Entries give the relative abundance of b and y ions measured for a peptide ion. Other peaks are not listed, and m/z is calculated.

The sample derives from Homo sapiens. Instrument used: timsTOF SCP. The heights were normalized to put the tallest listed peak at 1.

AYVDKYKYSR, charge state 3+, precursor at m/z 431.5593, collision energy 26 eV
262.1510 <0.43> <y2>
422.7374 <0.73> <y6++>
425.2143 <0.81> <y3>
449.2031 <0.49> <b4>
480.2509 <0.43> <y7++>
529.7851 <0.74> <y8++>
553.3093 <0.35> <y4>
577.2980 <0.30> <b5>
611.3168 <0.29> <y9++>
716.3726 <1.00> <y5>
844.4676 <0.05> <y6>
959.4945 <0.27> <y7>

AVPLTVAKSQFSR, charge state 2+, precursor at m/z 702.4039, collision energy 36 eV
268.1656 <0.31> <b3>
409.2194 <0.80> <y3>
482.2973 <0.82> <b5>
537.2780 <0.75> <y4>
624.3100 <0.72> <y5>
752.4050 <1.00> <y6>
823.4421 <0.68> <y7>
922.5105 <0.31> <y8>
1023.5582 <0.52> <y9>
1233.6949 <0.34> <y11>

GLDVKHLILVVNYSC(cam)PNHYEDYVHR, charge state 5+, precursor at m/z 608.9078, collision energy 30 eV
286.1397 <0.51> <b3>
312.1779 <0.40> <y2>
385.2082 <0.52> <b4>
411.2463 <0.22> <y3>
438.7687 <0.48> <b8++>
495.3108 <0.42> <b9++>
544.8450 <0.39> <b10++>
559.7543 <0.45> <y8++>
574.3096 <0.15> <y4>
594.3792 <0.37> <b11++>
616.7758 <0.48> <y9++>
650.3621 <0.27> <b6>
665.3022 <0.80> <y10++>
689.3365 <0.09> <y5>
745.3175 <0.56> <y11++>
763.4461 <0.15> <b7>
788.8335 <0.29> <y12++>
818.3792 <0.39> <y6>
870.3652 <1.00> <y13++>
876.5302 <0.27> <b8>
927.3867 <0.40> <y14++>
989.6143 <0.23> <b9>

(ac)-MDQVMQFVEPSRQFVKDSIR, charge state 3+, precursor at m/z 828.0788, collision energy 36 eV
288.2030 <0.30> <y2>
289.0853 <0.65> <b2>
375.2350 <0.66> <y3>
417.1439 <0.73> <b3>
490.2620 <0.68> <y4>
516.2123 <0.97> <b4>
574.8304 <0.66> <y9++>
618.3464 <0.33> <y10++>
618.3569 <0.22> <y5>
647.2527 <0.41> <b5>
666.8727 <0.24> <y11++>
717.4254 <0.45> <y6>
731.3940 <0.52> <y12++>
775.3113 <0.23> <b6>
780.9283 <1.00> <y13++>
854.4625 <0.79> <y14++>
918.4918 <0.65> <y15++>
984.0120 <0.37> <y16++>
1033.5463 <0.61> <y17++>
1097.5756 <0.63> <y18++>
1155.0890 <0.84> <y19++>

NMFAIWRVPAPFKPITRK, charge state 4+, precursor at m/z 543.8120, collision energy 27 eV
246.0907 <0.70> <b2>
303.2139 <0.48> <y2>
393.1591 <0.70> <b3>
404.2616 <0.54> <y3>
493.8109 <0.69> <y8++>
517.3456 <0.11> <y4>
577.8558 <0.67> <y10++>
593.8131 <0.11> <b10++>
614.3984 <1.00> <y5>
742.4934 <0.65> <y6>
855.0223 <0.14> <y14++>
889.5618 <0.57> <y7>

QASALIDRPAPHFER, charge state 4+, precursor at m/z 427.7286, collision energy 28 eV
226.1186 <0.15> <y3++>
287.1350 <0.18> <b3>
294.6481 <0.19> <y4++>
304.1616 <0.21> <y2>
343.1745 <0.42> <y5++>
358.1721 <0.12> <b4>
378.6930 <0.14> <y6++>
427.2194 <0.13> <y7++>
451.2299 <1.00> <y3>
505.2700 <0.45> <y8++>
562.7834 <0.50> <y9++>
588.2889 <0.53> <y4>
619.3254 <0.76> <y10++>
675.8675 <0.55> <y11++>
685.3416 <0.38> <y5>
702.8727 <0.14> <b13++>
711.3860 <0.22> <y12++>
754.9020 <0.14> <y13++>
756.3787 <0.15> <y6>
767.3940 <0.08> <b14++>
790.4206 <0.04> <y14++>
853.4315 <0.18> <y7>
855.4683 <0.07> <b8>

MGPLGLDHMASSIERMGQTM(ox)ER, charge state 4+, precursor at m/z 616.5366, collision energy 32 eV
286.1220 <0.07> <b3>
399.2061 <0.41> <b4>
411.2024 <0.34> <b8++>
512.7368 <0.41> <y8++>
552.2446 <0.39> <y4>
569.3116 <0.45> <b6>
577.2581 <0.53> <y9++>
633.8001 <0.71> <y10++>
677.3161 <1.00> <y11++>
684.3385 <0.38> <b7>
737.3246 <0.07> <y6>
756.3507 <0.69> <y13++>
821.8709 <0.16> <y14++>
863.9073 <0.43> <b16++>
890.4004 <0.51> <y15++>
892.4180 <0.47> <b17++>
947.9139 <0.26> <y16++>
1032.9667 <0.29> <y18++>